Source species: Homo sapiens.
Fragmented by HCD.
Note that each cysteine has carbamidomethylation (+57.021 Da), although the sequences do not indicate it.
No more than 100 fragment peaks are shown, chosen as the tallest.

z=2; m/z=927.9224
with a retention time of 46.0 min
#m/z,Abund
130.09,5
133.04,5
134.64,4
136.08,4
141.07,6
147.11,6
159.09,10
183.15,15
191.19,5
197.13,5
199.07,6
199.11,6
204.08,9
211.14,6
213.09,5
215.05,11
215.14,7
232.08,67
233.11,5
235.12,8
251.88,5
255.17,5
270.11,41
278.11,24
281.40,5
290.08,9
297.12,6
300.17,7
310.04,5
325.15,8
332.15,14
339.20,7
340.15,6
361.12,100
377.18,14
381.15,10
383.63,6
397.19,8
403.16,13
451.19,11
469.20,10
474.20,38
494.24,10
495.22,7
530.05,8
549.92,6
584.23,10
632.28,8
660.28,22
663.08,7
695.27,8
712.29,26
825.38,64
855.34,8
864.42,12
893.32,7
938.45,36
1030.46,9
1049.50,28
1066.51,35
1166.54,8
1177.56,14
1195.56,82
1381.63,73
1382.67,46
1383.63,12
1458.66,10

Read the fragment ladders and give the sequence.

The uncharged mass of the precursor at m/z 927.9224 (2+) is 1853.830 Da.

y series read C-terminus first; origin at water plus a proton (19.018):
y? 332.15: +313.13 = a gap, left open
y? 469.20: +137.05 = H
y? 584.23: +115.03 = D
y? 712.29: +128.06 = Q
y? 825.38: +113.09 = L/I
y? 938.45: +113.07 = L/I
y? 1066.51: +128.06 = Q
y? 1195.56: +129.05 = E
y? 1381.63: +186.07 = W
Last y -> MH+ (whole peptide): 473.21 = a gap, left open

b ladder, starting at 1.007 for a proton, read from the N-terminus:
b2 232.08: +231.07 = a mass that would fit A + C(+57.02)
b3 361.12: +129.04 = E
b4 474.20: +113.08 = L/I
b5 660.28: +186.08 = W
b? 1030.46: +370.18 = a gap, left open

From these steps alone: [231.07]ELWEQLLQDH[313.13]. L stands for leucine or isoleucine, which have the same mass.

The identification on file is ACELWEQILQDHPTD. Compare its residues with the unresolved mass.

AC[Carbamidomethyl] weighs 231.068, for the gap of 231.07.
PTD weighs 313.127, for the gap of 313.13.
Whole peptide: calculated 1853.825 Da, measured 1853.830.

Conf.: 99%
Identified fragments:
361.12  b3
1195.56  y10
1381.63  y11
232.08  b2
825.38  y7
474.20  b4
938.45  y8
1066.51  y9
1049.50  y9-NH3
712.29  y6
660.28  b5
332.15  y3
1177.56  y10-H2O
403.16  internal CEL
451.19  y4-H2O
494.24  internal LQDH
469.20  y4
584.23  y5
159.09  imm. W
204.08  a2
1030.46  b8
290.08  internal CE
695.27  y6-NH3
235.12  internal HP
300.17  internal LW
199.11  internal PT
133.04  imm. C(cam)